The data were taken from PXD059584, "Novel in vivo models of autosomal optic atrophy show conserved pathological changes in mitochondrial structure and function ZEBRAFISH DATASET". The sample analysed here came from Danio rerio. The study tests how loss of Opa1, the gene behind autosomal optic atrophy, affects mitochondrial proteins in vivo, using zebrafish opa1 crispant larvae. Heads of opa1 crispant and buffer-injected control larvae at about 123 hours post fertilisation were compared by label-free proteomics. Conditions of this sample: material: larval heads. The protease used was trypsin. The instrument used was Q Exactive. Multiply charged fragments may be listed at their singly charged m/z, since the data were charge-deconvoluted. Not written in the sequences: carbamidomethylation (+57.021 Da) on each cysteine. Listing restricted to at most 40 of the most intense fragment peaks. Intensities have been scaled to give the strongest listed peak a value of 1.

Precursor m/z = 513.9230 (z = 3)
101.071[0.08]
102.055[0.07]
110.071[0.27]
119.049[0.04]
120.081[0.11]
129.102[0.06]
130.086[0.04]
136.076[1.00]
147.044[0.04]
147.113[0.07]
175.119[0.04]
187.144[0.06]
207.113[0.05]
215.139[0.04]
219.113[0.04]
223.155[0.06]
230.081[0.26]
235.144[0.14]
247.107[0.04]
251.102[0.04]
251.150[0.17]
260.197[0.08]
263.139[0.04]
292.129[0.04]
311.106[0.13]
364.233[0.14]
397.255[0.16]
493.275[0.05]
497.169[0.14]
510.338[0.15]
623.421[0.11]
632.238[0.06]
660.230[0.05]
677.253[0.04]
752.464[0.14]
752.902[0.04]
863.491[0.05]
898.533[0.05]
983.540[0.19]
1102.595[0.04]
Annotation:
136.08 immonium Y
110.07 immonium H
251.15 LH internal
397.26 y3
510.34 y4
497.17 b4
752.46 y6
364.23 LLH internal
311.11 b2
623.42 y5
260.20 y2
101.07 immonium Q
147.11 y1
102.06 immonium E
129.10 y1-H2O
223.16 LH-CO internal
632.24 a5
863.49 y7-NH3
493.28 ELLH internal
660.23 b5
247.11 b2-CH4SO
130.09 y1-NH3
292.13 YQ internal
Suggested sequence: YM[Oxidation]ADYQELLHIK
Estimated confidence: confident
Calculated mass: 1538.7439 Da | Precursor mass error: +2.1 ppm